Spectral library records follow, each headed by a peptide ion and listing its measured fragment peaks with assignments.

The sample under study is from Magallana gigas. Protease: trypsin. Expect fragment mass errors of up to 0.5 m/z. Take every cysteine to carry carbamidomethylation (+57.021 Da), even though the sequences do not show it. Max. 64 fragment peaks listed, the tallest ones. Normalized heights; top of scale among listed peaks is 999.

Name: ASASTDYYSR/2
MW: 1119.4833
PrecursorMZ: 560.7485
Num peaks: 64
212.1 54 b3-H2O
262.2 80 y2
299.2 28 b4-H2O
301.3 19
315.4 21
317.2 41 b4
332.5 21
340.9 48
341.9 50
382.2 62
393.9 33
400.3 56
418.2 32 b5
425.2 120 y3
426.3 19 y3 M+1
446.4 24
463.9 131
472.8 76
481.8 185 y8^2+
490.4 18
497.1 26
498.9 169
499.8 97
515.2 30 b6-H2O
516.3 50
521.2 61
522.1 21
525.4 90 y9^2+
527.2 98
533.3 92
534.2 33
536.9 18
542.8 999
543.9 46
545.4 21
547.9 80
548.9 28
551.8 872 parent-H2O^2+
552.8 33
553.8 32
588.2 104 y4
589.3 46 y4 M+1
608.7 25
664.8 21
678.2 32 b7-H2O
680.3 37
681.4 59
682.3 35
683.3 20
696.2 34 b7
703.3 231 y5
704.3 100 y5 M+1
804.3 221 y6
805.3 89 y6 M+1
841.3 18 b8-H2O
855.3 88
856.3 51
859.3 39 b8
891.3 233 y7
892.3 104 y7 M+1
946.2 17
947.5 17
962.4 147 y8
963.4 89 y8 M+1
Confidence: 99%

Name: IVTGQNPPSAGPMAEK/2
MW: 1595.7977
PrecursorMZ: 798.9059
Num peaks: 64
401.2 44
499.3 47 b5
568.3 39
575.3 45 y5
576.3 49
578.3 44
579.3 48
595.3 68 b6-H2O
596.4 158 b6-NH3
597.4 35 b6-NH3 M+1
598.5 69
599.4 33
613.4 240 b6
614.4 64
632.3 197 y6
633.4 56 y6 M+1
642.5 48
676.5 38
684.2 65
693.0 405 y14^2+
703.4 59 y7
705.4 38
710.4 31 b7
723.5 40
732.1 75
733.0 37
746.2 45
749.5 28
754.3 46
760.2 37
763.6 30
765.3 41
766.3 34
767.3 39
768.2 37
772.5 27
774.9 38
776.3 43
777.7 40
779.6 46
780.6 128
781.5 125
782.4 53
786.7 54
787.6 54
788.8 95
789.7 234 parent-H2O^2+
790.5 121
844.9 37
887.5 117 y9
888.5 37 y9 M+1
909.6 43
930.5 29
948.6 47 b10-NH3
965.5 83 b10
966.5 56
984.5 999 y10
985.5 380 y10 M+1
997.5 45
1012.5 44
1098.5 221 y11
1099.5 102 y11 M+1
1321.8 40 b14
1384.7 32 y14
Confidence: 99%